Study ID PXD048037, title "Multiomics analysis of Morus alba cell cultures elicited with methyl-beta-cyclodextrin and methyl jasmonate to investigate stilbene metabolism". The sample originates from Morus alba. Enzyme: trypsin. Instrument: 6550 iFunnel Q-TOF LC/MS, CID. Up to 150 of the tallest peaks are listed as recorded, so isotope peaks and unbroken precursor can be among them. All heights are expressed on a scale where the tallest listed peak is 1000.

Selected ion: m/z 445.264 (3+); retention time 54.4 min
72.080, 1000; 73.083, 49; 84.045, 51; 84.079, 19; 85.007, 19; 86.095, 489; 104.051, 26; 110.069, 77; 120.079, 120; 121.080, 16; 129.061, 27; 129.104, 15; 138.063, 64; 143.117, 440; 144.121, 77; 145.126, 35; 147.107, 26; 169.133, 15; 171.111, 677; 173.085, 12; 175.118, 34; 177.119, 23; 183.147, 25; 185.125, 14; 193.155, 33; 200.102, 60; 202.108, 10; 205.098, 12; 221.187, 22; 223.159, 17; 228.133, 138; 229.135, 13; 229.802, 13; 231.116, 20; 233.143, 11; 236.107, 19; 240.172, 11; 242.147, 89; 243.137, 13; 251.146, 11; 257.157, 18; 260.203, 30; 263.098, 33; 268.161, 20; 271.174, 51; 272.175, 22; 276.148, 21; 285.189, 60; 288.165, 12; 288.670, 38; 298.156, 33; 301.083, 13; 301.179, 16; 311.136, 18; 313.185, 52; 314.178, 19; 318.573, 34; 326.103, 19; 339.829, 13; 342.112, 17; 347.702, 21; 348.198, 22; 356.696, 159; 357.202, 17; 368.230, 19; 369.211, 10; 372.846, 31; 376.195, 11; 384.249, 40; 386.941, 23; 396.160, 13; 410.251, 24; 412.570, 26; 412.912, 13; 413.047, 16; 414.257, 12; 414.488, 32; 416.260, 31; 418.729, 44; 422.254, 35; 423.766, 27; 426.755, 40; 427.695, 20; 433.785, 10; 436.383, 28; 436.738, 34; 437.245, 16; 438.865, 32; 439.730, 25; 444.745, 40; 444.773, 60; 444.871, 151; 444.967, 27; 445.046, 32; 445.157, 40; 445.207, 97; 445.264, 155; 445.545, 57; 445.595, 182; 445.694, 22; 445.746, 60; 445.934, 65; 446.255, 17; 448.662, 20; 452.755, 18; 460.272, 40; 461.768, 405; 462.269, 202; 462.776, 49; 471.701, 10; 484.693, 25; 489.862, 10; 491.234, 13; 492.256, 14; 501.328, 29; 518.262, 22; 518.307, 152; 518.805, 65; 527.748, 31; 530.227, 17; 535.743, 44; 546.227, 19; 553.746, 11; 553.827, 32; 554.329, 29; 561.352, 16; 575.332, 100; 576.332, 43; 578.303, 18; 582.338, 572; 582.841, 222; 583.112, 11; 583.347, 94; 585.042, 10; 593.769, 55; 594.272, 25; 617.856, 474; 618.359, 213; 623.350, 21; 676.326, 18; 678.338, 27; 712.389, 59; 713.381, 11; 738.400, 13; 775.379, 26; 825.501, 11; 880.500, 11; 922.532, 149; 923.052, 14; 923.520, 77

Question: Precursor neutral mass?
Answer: 1332.770 Da, where the mass equals 3 times (m/z − 1.00728).

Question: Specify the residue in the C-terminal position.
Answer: Arginine, written R.

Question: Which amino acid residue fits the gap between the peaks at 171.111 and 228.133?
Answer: Between the peaks lies a gap of 57.022, matching glycine (G), for which the residue mass is 57.021.

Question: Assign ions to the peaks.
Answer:
72.080,immonium V
171.111,b2
582.338,y11²⁺
86.095,immonium L/I
617.856,y12²⁺
143.117,a2
461.768,y8²⁺
582.841,y11²⁺ M+1
618.359,y12²⁺ M+1
462.269,y8²⁺ M+1
445.595,precursor³⁺ M+1
356.696,y6²⁺
445.264,precursor³⁺
518.307,y9²⁺
922.532,y8
228.133,b3
120.079,immonium F
575.332,y5
583.347,y11²⁺ M+2
110.069,immonium H
144.121,a2 M+1
518.805,y9²⁺ M+1
200.102,internal AGA
712.389,y6
313.185,internal AGAI
73.083,immonium V M+1
576.332,y5 M+1
175.118,y1
553.827,y10²⁺
554.329,y10²⁺ M+1
257.157,y2-NH3
121.080,immonium F M+1
229.135,b3 M+1
205.098,internal GF
288.165,y5²⁺

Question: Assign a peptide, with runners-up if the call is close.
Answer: VAGAIPIHPGFVR
Probability: 99%

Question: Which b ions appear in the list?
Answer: b2 and b3.